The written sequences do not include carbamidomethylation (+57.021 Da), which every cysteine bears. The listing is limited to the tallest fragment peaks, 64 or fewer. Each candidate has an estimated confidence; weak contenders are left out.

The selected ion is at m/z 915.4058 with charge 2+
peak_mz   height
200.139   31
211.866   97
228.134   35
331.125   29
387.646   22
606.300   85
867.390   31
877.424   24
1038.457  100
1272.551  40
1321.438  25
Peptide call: NLSQDAYGNSSSPGYNR - 0.90
Modifications: none; Molecular formula: C75H112N24O30; Theoretical neutral mass: 1828.7976 Da; Mass error: -0.3 ppm; Intensity explained: 68%; Bond coverage: 5 of 16; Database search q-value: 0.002; Precursor neutral mass: 1828.797 Da
Annotation:
606.300 → y5
867.390 → y8 +SSS
1038.457 → y10 +GN
1272.551 → y12 +AY
228.134 → b2 +NL
200.139 → a2
331.125 → int(SQD)

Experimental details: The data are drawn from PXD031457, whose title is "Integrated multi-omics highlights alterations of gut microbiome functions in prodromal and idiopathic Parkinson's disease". Sample conditions: organism: human gut metagenome; material: feces. Protease: trypsin. MS used: Q Exactive HF.